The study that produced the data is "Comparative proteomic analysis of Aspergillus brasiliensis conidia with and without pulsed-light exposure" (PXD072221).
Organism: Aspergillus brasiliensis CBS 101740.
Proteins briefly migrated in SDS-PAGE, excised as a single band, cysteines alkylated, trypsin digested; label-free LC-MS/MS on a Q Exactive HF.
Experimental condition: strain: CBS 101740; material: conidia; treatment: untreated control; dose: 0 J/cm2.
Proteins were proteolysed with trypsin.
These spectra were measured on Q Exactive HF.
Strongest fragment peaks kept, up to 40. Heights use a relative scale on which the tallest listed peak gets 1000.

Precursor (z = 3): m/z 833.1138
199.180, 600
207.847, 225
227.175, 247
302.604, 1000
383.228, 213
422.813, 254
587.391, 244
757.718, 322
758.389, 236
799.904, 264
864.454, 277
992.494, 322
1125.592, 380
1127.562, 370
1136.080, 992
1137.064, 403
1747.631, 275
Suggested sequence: IISSIEQKEESKGSEQHVSIIR
Probability correct: 0.60
Explained peaks: a2 199.180, b2 227.175, b4-H2O 383.228, y5 587.391, y20^3 757.718, y14^2 799.904, y17^2 992.494, y10 1125.592, y20-NH3^2 1127.562, y20^2 1136.080